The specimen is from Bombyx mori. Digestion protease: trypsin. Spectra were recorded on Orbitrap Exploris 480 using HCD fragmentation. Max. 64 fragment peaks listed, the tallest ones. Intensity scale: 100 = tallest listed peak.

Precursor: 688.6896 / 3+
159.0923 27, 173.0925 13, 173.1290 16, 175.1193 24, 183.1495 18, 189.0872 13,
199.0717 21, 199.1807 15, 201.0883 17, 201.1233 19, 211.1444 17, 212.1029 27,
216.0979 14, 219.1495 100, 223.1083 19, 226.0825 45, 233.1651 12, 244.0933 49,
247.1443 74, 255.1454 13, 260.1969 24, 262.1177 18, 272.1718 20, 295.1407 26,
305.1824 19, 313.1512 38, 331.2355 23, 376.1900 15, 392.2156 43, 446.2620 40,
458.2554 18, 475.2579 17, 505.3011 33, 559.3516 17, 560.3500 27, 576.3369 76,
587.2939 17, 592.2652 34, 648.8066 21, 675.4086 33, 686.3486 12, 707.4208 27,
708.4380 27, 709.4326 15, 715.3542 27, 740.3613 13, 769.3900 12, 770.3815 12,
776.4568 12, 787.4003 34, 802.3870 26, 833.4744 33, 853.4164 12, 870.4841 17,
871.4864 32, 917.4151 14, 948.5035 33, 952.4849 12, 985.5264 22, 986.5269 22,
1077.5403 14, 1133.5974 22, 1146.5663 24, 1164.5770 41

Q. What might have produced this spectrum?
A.
* VFLDPNTLSEDGTVALSGTK, high

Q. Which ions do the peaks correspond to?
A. 305.1824 = y3, 392.2156 = y4, 505.3011 = y5, 576.3369 = y6, 675.4086 = y7, 776.4568 = y8, 833.4744 = y9, 948.5035 = y10, 1077.5403 = y11, 1164.5770 = y12, 247.1443 = b2, 475.2579 = b4, 686.3486 = b6, 787.4003 = b7, 1146.5663 = y12-H2O, 769.3900 = b7-H2O, 770.3815 = b7-NH3, 219.1495 = a2, 295.1407 = internal-PNT-H2O, 313.1512 = internal-PNT, 376.1900 = internal-FLD

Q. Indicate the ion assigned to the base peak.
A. Assignment for m/z 219.1495: a2, i.e. the first 2 residues (VF), charge 1+, minus CO.

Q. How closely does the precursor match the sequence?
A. m/z (calc) = 688.6880; error = +2.3 ppm.

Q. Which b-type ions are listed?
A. b2, b4, b6 and b7.

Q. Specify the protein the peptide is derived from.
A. Prolyl endopeptidase (A0A8R2LWT0), residues 170 to 189; it is shared, with other genes numbering 2.